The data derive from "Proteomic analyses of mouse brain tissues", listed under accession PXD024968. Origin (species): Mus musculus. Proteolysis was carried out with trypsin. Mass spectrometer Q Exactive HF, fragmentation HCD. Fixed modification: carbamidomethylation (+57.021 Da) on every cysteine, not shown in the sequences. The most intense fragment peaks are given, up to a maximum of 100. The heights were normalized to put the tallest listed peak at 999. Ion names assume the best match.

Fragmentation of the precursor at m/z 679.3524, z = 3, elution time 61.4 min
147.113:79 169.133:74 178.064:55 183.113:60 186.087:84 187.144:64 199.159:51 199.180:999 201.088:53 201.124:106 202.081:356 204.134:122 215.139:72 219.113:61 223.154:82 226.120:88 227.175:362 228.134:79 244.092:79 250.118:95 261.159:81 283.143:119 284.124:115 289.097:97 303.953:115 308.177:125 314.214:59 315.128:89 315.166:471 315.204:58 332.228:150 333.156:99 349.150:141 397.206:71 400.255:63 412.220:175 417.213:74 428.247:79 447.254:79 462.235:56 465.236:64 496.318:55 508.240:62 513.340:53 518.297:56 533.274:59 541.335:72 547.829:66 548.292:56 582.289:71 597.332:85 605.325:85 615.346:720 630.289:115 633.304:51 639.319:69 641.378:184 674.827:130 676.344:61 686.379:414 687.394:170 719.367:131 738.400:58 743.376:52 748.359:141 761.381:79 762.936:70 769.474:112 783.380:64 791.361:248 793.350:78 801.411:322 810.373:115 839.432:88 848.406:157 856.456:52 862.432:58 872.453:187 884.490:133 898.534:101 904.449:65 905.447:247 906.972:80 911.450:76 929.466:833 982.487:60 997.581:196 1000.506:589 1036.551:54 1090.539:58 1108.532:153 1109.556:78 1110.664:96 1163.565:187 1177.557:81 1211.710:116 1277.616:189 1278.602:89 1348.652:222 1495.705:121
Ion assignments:
147.113	y1
183.113	int LS-H2O
186.087	int AN
199.180	a2
201.124	int LS
202.081	int SN
204.134	y2
219.113	int FA
227.175	b2
228.134	int NL
244.092	int GAD
261.159	int LF
284.124	int DAP
308.177	y6++
315.128	int AGAD
315.204	y3-NH3
332.228	y3
333.156	int FAN
349.150	int ANY
400.255	a4
412.220	int PADK
428.247	b4
447.254	y4
462.235	int SNLF
465.236	y10++
513.340	a5
518.297	y5
541.335	b5
582.289	y12++
597.332	y6-H2O
615.346	y6
639.319	y13++
674.827	y14++
686.379	y7
748.359	y15++
801.411	y8
856.456	b8-NH3
872.453	y9
905.447	y18++
911.450	y10-H2O
929.466	y10
982.487	y11-H2O
1000.506	y11
1036.551	b9
1090.539	b10-NH3
1163.565	y12
1277.616	y13
1348.652	y14
1495.705	y15
First choice: LLSNLFANYAGADAPADKGK 0.99
PTMs: none; Molecular formula: C91H142N24O29; Mass error: -1.0 ppm; Matched intensity: 63%; Cleavages seen: 17 of 19; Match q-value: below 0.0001; Organism: Mus musculus; Measured neutral mass: 2035.035 Da; Order not shown by the fragments: S3-N4
Apparently also in the isolation window: EKGADFLVTEVENGGSLGSK (3+), giving b3 315.166, y7 605.325, y8 719.367, b7 761.381, y9 848.406